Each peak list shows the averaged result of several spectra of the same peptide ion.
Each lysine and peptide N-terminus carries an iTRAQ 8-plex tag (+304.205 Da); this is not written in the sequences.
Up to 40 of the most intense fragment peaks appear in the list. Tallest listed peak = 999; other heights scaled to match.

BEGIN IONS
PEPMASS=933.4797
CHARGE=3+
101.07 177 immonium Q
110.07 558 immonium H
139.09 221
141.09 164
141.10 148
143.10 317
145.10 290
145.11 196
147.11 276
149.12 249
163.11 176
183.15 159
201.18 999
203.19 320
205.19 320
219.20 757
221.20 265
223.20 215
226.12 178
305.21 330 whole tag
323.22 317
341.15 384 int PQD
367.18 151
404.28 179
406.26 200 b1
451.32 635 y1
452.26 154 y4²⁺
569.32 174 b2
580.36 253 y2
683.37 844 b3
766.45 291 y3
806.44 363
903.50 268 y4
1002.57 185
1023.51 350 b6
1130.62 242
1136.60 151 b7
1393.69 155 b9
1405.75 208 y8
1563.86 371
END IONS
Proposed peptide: TYNPQDIEQPLYEHWEK, high, 99%
Formula: C114[13C]14H188N30[15N]2O38; Calculated mass: 2797.4173 Da; Explained intensity: 42%; Taxon: Escherichia coli

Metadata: The sample originates from Escherichia coli. Fragmentation method: HCD.